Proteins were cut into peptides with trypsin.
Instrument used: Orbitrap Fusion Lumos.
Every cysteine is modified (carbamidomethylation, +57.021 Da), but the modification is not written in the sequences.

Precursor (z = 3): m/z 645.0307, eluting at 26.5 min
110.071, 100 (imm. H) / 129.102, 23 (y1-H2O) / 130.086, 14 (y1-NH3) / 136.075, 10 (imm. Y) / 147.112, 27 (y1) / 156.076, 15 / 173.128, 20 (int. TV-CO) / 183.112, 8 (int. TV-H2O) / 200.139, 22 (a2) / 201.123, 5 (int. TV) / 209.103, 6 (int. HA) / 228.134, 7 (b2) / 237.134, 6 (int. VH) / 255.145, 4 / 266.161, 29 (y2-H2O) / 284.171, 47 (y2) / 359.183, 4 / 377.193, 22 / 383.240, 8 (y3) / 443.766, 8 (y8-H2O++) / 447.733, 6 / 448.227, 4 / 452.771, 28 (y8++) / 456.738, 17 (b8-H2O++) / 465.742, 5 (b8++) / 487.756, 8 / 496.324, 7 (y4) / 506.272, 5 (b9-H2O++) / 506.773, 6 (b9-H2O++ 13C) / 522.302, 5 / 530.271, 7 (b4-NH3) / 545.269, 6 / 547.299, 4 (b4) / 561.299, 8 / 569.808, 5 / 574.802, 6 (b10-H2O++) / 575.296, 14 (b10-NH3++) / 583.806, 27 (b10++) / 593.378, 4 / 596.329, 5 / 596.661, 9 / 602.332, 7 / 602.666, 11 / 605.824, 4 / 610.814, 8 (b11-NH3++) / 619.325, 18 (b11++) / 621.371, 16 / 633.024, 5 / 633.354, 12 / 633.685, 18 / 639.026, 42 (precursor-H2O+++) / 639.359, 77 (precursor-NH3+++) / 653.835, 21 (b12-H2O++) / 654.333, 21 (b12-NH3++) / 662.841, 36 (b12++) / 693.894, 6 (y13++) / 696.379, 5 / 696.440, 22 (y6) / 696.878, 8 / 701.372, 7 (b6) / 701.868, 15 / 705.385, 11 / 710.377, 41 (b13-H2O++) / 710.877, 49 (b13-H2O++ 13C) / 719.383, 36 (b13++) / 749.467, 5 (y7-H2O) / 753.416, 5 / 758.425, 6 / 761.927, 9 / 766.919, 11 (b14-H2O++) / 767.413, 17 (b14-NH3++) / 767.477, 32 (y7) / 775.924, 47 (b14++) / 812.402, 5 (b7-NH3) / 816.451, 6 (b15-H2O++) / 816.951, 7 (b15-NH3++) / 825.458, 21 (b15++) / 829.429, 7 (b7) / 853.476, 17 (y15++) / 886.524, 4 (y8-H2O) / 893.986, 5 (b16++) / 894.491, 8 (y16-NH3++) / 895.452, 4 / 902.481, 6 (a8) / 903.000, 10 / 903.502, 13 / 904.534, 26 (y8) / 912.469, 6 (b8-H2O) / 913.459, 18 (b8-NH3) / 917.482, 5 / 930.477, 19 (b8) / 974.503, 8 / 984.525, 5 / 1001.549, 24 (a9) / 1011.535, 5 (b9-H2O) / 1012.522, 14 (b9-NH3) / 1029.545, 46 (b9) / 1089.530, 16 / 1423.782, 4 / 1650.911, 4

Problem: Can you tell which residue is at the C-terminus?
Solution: Lysine, K.

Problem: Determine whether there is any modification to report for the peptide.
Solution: None.

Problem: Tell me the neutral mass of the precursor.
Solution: M = (m/z − 1.00728) × 3 = 1932.070 Da.

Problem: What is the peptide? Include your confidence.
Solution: QVYRPGQTVHASLLVHK (firm)

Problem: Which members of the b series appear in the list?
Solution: b2, b4, b6, b7, b8, b9, b10, b11, b12, b13, b14, b15 and b16.

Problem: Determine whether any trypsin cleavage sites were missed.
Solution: It has none.

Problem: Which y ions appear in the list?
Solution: y1, y2, y3, y4, y6, y7, y8, y13 and y15.